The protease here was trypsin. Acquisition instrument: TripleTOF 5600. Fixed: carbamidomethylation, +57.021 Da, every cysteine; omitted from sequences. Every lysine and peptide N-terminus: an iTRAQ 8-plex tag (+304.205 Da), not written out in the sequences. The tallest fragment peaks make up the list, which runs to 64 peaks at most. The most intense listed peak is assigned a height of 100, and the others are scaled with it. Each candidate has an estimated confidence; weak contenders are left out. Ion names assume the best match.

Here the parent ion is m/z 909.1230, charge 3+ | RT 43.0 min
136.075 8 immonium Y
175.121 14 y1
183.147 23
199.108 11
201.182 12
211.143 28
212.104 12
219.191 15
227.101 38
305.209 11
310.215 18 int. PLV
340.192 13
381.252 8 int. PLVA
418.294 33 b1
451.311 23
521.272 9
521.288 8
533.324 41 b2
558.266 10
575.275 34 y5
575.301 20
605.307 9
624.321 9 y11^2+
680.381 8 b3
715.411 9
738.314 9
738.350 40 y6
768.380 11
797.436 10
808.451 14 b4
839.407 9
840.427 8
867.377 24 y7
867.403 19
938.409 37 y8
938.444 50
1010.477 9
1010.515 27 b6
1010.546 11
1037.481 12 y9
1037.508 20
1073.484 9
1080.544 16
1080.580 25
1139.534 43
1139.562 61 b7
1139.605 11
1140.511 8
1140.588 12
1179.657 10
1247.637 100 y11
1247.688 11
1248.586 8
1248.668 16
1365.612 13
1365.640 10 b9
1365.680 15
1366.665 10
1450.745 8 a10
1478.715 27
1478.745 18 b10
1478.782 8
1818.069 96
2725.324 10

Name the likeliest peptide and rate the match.
LDFQSDEPELPLVAEYPSSER
Estimated confidence: secure
Competing matches: -

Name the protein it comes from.
Sec16 Sec23-binding domain-containing protein (Ahy_A03g016018, A0A445E1Z9), residues 46 to 66; the same sequence is also encoded elsewhere (other genes: 1).